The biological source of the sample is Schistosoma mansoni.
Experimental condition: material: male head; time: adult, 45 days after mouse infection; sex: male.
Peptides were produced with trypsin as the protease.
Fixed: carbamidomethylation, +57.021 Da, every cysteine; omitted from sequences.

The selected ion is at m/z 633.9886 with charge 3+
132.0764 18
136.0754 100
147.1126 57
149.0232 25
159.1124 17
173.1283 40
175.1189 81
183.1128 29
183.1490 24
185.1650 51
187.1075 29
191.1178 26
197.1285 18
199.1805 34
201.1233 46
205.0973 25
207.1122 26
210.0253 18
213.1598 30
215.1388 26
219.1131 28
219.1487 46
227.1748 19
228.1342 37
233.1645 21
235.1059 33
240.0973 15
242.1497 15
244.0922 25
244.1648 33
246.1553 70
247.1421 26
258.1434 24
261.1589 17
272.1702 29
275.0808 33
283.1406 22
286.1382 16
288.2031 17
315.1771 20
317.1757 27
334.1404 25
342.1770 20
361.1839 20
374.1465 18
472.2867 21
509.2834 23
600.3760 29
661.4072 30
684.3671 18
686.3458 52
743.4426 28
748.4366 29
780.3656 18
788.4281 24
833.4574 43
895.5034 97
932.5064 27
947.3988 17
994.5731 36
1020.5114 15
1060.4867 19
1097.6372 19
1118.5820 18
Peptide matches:
#1 LNEALECLENNPSLGVK (confidence 60%)
Measured neutral mass: 1898.944 Da
Assignments: {"147.1126": "y1", "228.1342": "b2", "600.3760": "y6"}